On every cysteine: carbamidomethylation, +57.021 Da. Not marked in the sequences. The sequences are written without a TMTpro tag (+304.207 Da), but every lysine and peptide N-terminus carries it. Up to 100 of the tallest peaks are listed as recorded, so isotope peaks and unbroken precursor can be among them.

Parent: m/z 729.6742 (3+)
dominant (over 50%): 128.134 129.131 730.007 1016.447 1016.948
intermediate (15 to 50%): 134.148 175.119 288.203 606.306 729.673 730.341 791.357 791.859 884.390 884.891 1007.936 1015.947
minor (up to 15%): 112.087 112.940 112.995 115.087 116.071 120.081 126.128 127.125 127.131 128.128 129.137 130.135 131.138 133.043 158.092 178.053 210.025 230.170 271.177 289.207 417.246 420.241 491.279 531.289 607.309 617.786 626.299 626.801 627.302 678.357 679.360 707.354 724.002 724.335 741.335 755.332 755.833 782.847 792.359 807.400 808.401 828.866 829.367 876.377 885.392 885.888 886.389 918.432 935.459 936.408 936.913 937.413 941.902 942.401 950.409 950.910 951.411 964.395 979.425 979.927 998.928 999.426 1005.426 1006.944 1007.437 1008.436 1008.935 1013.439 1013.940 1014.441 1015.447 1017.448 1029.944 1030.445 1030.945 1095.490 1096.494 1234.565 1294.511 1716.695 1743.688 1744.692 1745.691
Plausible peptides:
#1 DADTNDRCQEFNELR | 99%
Modifications: only the fixed ones
Chemical formula: C82[13C]7H140N26[15N]2O34S
Theoretical neutral mass: 2185.9983 Da
Precursor error: +1.1 ppm
Share of listed intensity explained: 69%
Bond coverage: 13 of 14
Species: Mus musculus
Neutral mass: 2186.001 Da
Stretches of unproven order: N5-D6
What each peak is:
m/z 112.09: immonium R-17
m/z 120.08: immonium F
m/z 126.13: reporter
m/z 127.13: reporter
m/z 127.13: reporter
m/z 128.13: reporter
m/z 128.13: reporter
m/z 129.13: reporter
m/z 129.14: reporter
m/z 130.14: reporter
m/z 131.14: reporter
m/z 133.04: immonium C(cam)
m/z 134.15: reporter
m/z 158.09: y1-17
m/z 175.12: y1
m/z 271.18: y2-17
m/z 288.20: y2
m/z 289.21: y2+i
m/z 417.25: y3
m/z 420.24: b1
m/z 491.28: b2
m/z 531.29: y4
m/z 606.31: b3
m/z 607.31: b3+i
m/z 626.30: y9^2
m/z 626.80: y9^2+i
m/z 627.30: y9^2+2i
m/z 678.36: y5
m/z 679.36: a4
m/z 707.35: b4
m/z 724.00: precursor-17^3
m/z 724.34: precursor-17^3+i
m/z 729.67: precursor^3
m/z 730.01: precursor^3+i
m/z 730.34: precursor^3+2i
m/z 755.33: b10^2
m/z 755.83: b10^2+i
m/z 782.85: y12-17^2
m/z 791.36: y12^2
m/z 791.86: y12^2+i
m/z 792.36: y12^2+2i
m/z 807.40: y6
m/z 808.40: y6+i
m/z 828.87: b11^2
m/z 829.37: b11^2+i
m/z 884.39: y14^2
m/z 884.89: y14^2+i
m/z 885.39: y14^2+2i
m/z 885.89: y14^2+3i
m/z 918.43: y7-17
m/z 935.46: y7
m/z 941.90: b13-17^2
m/z 942.40: b13-17^2+i
m/z 950.41: b13^2
m/z 950.91: b13^2+i
m/z 951.41: b13^2+2i
m/z 1006.94: b14^2
m/z 1095.49: y8
m/z 1096.49: y8+i

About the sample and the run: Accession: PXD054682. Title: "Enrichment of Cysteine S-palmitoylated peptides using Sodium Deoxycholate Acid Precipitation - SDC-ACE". The study's record names Acyrthosiphon pisum and Mus musculus. Conditions of this sample: material: tissue membrane protein fraction (pooled TMT mix of six tissues); tmt channels: kidney, heart, brain, liver, brown adipose tissue, white adipose tissue (2 replicates each), tissue mixture; extract: SDC-ACE enriched de-palmitoylated peptides; method: TMTpro labelling, high pH RP fractionation, Orbitrap Exploris 480, HCD; fraction: high pH fraction 04. Digestion was done with trypsin. Ions fragmented via HCD.